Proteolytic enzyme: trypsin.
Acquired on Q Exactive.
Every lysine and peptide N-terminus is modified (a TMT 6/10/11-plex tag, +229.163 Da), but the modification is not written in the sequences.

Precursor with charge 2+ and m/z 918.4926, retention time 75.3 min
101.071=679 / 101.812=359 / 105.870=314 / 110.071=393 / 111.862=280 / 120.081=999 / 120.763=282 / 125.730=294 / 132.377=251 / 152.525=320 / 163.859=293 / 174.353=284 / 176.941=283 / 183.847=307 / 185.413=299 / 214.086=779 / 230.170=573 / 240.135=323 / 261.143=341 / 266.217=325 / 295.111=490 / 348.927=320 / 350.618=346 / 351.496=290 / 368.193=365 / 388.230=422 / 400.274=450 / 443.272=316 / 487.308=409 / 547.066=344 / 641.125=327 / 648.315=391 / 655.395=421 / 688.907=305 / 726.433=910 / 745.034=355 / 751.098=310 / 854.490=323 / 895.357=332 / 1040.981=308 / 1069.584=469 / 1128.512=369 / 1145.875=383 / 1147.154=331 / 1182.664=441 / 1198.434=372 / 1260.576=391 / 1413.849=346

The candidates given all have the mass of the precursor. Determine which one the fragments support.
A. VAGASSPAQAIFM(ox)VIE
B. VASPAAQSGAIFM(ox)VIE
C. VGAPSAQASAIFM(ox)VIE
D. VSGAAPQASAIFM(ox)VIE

Chosen: B (VASPAAQSGAIFM(ox)VIE).

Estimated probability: 99%
Interpreted peaks: imm Q (101.071), imm F (120.081), cleaved tag (230.170), internal PAA (240.135), y2 (261.143), internal PAAQ (368.193), b2 (400.274), b3 (487.308), b5 (655.395), b6 (726.433), b7 (854.490), b10 (1069.584), b11 (1182.664)